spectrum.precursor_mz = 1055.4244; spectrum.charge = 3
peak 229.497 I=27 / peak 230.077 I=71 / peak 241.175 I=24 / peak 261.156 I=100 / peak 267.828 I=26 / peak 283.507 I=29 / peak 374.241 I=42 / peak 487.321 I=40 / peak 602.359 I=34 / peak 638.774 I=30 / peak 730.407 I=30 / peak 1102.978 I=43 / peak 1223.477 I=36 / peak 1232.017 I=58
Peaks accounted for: y2 +NK at 261.156; y3 +I at 374.241; y4 +I at 487.321; y5 +D at 602.359; y6 +Q at 730.407; y18++ at 1102.978; y20++ +EE at 1232.017; b2 +ND at 230.077
Plausible peptides: {"NDNDNEEENDNEEDQEEDEKQDIINK": "90%"}
Formula: C122H186N36O63
Calculated mass: 3163.2457 Da
Precursor error: +1.8 ppm
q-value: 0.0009
Precursor neutral mass: 3163.251 Da
Stretches of unproven order: N1-D2, N3-E6, N9-K20, N25-K26

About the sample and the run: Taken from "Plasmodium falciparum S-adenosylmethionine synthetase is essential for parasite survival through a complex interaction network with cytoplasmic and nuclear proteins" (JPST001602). Experimental condition: organism: Plasmodium falciparum; strain: NF54; extract: streptavidin pull-down of biotinylated proteins; method: nanoLC-MS/MS Orbitrap Exploris 480 DDA positive mode. Protease for the digest: trypsin. Peptides were fragmented with HCD.